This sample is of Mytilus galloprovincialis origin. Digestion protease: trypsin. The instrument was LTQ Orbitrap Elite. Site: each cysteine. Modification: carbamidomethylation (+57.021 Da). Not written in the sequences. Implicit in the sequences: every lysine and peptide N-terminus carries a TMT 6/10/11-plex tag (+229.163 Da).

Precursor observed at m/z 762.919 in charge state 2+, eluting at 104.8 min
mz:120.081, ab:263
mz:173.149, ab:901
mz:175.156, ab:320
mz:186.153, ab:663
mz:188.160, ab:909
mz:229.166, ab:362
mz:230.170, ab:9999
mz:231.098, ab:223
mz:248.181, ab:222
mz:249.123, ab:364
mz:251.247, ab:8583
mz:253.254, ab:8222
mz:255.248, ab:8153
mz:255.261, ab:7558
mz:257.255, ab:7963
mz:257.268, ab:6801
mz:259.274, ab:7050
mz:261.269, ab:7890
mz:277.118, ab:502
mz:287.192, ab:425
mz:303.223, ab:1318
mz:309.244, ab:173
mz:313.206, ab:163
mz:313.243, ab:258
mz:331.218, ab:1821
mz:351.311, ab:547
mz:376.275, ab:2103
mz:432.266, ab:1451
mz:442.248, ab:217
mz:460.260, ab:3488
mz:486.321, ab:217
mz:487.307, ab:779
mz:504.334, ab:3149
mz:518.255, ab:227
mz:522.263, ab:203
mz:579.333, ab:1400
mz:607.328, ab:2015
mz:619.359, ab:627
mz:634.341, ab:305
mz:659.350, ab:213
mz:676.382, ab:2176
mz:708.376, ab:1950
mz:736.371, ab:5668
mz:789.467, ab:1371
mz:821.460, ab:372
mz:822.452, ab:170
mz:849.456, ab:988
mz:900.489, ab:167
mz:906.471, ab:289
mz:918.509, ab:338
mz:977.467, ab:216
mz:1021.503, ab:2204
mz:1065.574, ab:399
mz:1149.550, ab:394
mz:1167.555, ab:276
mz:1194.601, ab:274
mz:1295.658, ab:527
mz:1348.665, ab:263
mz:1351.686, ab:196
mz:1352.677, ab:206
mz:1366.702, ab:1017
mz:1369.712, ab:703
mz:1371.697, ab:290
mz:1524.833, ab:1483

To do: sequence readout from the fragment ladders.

The 2+ precursor at m/z 762.919 corresponds to a neutral mass of 1523.823 Da.

y series | from C-terminus | start H2O + H+ (19.018):
y1 376.275: +357.257 = K(+229.16)
y2 504.334: +128.059 = Q
y3 619.359: +115.025 = D
y4 676.382: +57.023 = G
y5 789.467: +113.085 = L/I
y6 918.509: +129.042 = E
y7 1065.574: +147.065 = F
Gap from the last y ion to MH+: 459.26 = a gap that fits E + T, or M + V, after taking off the terminal +229.16 (order open)

Series: b; read from: N-terminus; start: a proton (1.007):
b1 331.218: +330.211 = T with the terminal +229.16
b2 460.260: +129.042 = E
b3 607.328: +147.068 = F
b4 736.371: +129.043 = E
b5 849.456: +113.085 = L/I
b6 906.471: +57.015 = G
b7 1021.503: +115.032 = D
The gap from the last b ion to the whole peptide (MH+, less water) is 485.32, which corresponds to a gap that fits K(+229.16) + Q (order open)

The peptide comes out as TEFEIGDQK, calculated mass 1523.824 Da. The steps do not tell L from I, so the letters chosen there are not shown by the ladders.

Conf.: almost certain, 99%
What each peak is: {"120.081": "F immonium", "230.170": "intact tag", "303.223": "a1", "331.218": "b1", "376.275": "y1", "432.266": "a2", "442.248": "b2-H2O", "460.260": "b2", "486.321": "y2-H2O", "487.307": "y2-NH3", "504.334": "y2", "579.333": "a3", "607.328": "b3", "619.359": "y3", "659.350": "y4-NH3", "676.382": "y4", "708.376": "a4", "736.371": "b4", "789.467": "y5", "821.460": "a5", "849.456": "b5", "906.471": "b6", "918.509": "y6", "1021.503": "b7", "1065.574": "y7", "1524.833": "parent"}